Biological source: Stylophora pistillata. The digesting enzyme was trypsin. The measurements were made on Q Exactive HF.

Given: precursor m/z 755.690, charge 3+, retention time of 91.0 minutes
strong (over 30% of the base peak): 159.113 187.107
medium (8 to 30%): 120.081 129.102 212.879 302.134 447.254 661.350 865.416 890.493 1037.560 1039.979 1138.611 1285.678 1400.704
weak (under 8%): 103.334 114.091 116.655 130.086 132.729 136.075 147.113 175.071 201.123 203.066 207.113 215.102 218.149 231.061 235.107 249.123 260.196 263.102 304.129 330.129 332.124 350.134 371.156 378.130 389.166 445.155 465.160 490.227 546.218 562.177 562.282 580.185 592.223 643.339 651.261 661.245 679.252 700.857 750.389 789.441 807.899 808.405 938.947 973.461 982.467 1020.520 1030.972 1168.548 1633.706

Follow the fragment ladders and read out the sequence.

The precursor is at m/z 755.690, its charge is 3+, and its neutral mass is 2264.048 Da.

y fragments, read from the C-terminus, starting with one water and one proton (19.018):
y1 147.113: +128.095 = K
y2 218.149: +71.036 = A
y4 447.254: +229.105 = a gap consistent with Q + T
y5 562.282: +115.028 = D
y6 661.350: +99.068 = V
y7 789.441: +128.091 = K
y8 890.493: +101.052 = T
y9 1037.560: +147.067 = F
y10 1138.611: +101.051 = T
y11 1285.678: +147.067 = F
y12 1400.704: +115.026 = D
The whole peptide (MH+) lies 864.35 above the last y ion, matching a gap of unknown composition

b series | from N-terminus | start H+ (1.007):
b2 187.107: +186.100 = a gap consistent with S + V
b3 302.134: +115.027 = D
b4 389.166: +87.032 = S
b6 651.261: +262.095 = a gap consistent with D + F, or M + M

Between the cleavages of b 651.261 and y 1400.704, by the precursor mass: 214.10 = a gap consistent with D + V

The steps fix [186.100]DS[262.095][214.10]DFTFTKVD[229.105]AK, where a mass stands for residues that they leave open.

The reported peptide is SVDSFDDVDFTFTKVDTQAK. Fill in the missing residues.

SV weighs 186.100, for the gap of 186.100.
FD weighs 262.095, for the gap of 262.095.
DV weighs 214.095, for the gap of 214.10.
TQ weighs 229.106, for the gap of 229.105.
The peptide's calculated mass is 2264.048 Da.

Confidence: 99%
Marked peaks: 147.113 is y1+ | 218.149 is y2+ | 447.254 is y4+ | 562.282 is y5+ | 661.350 is y6+ | 789.441 is y7+ | 890.493 is y8+ | 1037.560 is y9+ | 1138.611 is y10+ | 1285.678 is y11+ | 643.339 is y11++ | 1400.704 is y12+ | 700.857 is y12++ | 750.389 is y13++ | 807.899 is y14++ | 865.416 is y15++ | 938.947 is y16++ | 982.467 is y17++ | 1039.979 is y18++ | 187.107 is b2+ | 302.134 is b3+ | 389.166 is b4+ | 651.261 is b6+ | 129.102 is y1-H2O+ | 130.086 is y1-NH3+ | 201.123 is y2-NH3+ | 973.461 is y17-H2O++ | 1030.972 is y18-H2O++ | 371.156 is b4-H2O+ | 159.113 is a2+ | 175.071 is int(DS-CO) | 203.066 is int(DS) | 207.113 is int(SF-CO) | 215.102 is int(VD) | 231.061 is int(DD) | 235.107 is int(SF) | 249.123 is int(FT) | 263.102 is int(FD) | 330.129 is int(DDV) | 332.124 is int(DSF-H2O) | 350.134 is int(DSF) | 378.130 is int(FDD) | 445.155 is int(DDVD) | 465.160 is int(DSFD) | 120.081 is F immonium | 808.405 is y14++ isotope